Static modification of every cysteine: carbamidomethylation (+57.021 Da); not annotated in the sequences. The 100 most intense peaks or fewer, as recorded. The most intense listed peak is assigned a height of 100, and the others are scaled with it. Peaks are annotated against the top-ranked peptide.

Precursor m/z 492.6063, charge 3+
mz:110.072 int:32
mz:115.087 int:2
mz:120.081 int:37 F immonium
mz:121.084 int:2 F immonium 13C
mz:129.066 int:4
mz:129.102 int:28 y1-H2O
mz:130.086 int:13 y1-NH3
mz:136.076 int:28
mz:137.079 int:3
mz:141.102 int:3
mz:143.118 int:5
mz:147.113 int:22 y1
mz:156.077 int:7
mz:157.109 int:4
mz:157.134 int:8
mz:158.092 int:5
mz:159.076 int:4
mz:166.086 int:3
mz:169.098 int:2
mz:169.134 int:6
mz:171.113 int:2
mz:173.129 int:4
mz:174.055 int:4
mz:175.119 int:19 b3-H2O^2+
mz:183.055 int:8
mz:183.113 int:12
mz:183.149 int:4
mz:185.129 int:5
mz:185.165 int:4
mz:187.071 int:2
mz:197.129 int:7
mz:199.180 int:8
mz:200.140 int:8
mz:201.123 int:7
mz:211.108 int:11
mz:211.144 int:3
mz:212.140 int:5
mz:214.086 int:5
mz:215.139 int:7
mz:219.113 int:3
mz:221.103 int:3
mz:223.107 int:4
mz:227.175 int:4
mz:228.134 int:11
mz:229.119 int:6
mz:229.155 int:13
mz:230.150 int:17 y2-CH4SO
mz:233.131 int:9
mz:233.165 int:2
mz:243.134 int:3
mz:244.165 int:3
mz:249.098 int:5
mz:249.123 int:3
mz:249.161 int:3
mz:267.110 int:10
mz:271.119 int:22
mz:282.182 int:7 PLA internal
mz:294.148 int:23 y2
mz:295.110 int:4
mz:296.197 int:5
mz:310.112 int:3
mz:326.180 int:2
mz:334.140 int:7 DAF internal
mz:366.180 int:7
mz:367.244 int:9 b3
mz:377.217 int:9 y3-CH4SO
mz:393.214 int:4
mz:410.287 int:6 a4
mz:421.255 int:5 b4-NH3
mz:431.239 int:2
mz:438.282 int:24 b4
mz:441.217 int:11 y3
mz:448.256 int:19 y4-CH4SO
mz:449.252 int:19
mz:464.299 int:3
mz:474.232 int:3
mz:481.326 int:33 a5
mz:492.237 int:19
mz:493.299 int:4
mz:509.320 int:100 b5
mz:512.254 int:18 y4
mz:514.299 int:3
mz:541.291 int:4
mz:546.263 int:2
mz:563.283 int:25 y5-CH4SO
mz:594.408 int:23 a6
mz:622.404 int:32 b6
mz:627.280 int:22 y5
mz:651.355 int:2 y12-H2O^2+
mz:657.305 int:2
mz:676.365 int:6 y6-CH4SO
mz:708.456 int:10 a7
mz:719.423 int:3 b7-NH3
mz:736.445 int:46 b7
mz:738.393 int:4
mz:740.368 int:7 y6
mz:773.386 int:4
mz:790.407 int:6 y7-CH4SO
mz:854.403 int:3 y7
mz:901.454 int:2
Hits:
1. RPLAALNLDAFM[Oxidation]K 99%
Modifications: oxidation on M12
Elemental formula: C66H110N18O18S
Monoisotopic mass: 1474.7966 Da
Mass error: +0.3 ppm
Backbone bonds with an ion: 10 of 12
Measured neutral mass: 1474.797 Da

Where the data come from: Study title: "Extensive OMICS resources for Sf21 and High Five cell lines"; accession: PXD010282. Species in the dataset: Spodoptera frugiperda and Trichoplusia ni. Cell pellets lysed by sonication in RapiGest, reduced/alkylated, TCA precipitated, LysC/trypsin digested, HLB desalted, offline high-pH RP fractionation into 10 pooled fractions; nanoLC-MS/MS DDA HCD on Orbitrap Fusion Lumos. The protease used was trypsin. Peaks come from MaxQuant's processed lists, in which most multiply charged fragments are given as 1+.